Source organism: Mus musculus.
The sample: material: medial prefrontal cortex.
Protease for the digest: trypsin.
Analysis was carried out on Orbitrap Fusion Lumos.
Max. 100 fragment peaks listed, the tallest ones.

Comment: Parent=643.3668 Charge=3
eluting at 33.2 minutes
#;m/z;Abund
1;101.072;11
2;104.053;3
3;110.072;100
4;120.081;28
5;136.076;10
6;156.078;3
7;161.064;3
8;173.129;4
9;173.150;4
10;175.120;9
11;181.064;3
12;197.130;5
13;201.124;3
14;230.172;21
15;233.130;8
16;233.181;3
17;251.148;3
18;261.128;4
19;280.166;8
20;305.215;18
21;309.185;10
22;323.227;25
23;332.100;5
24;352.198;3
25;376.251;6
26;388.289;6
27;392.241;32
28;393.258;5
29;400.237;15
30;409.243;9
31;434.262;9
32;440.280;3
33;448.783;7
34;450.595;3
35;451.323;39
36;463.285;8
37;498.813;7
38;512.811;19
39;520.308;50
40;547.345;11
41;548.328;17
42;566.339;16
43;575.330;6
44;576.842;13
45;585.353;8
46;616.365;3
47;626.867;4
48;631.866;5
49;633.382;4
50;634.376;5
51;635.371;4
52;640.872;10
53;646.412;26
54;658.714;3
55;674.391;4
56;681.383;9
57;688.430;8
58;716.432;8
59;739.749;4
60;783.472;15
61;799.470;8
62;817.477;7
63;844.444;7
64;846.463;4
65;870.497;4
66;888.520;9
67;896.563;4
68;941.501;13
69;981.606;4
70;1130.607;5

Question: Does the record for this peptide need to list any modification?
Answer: Yes, the peptide carries a TMTpro tag on the N-terminus and a TMTpro tag on K13.

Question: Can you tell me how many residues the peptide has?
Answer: 13 residues.

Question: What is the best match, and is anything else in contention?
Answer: (+304.21)-SAGPVTAVPYDDK(+304.21) (very likely)

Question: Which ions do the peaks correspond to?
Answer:
Imm-Y	136.076
tag ion	305.215
b1	392.241
y1	451.323
b2	463.285
b3	520.308
y3	681.383
b5	716.432
b6-H2O	799.470
b6	817.477
y4	844.444
b7-H2O	870.497
b7	888.520
y5	941.501

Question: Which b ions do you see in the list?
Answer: b1, b2, b3, b5, b6 and b7.

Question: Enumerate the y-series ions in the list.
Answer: y1, y3, y4 and y5.

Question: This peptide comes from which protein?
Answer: Tudor domain-containing protein 3 (Tdrd3, Q91W18), residues 604 to 616.

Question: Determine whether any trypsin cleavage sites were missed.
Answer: None were missed.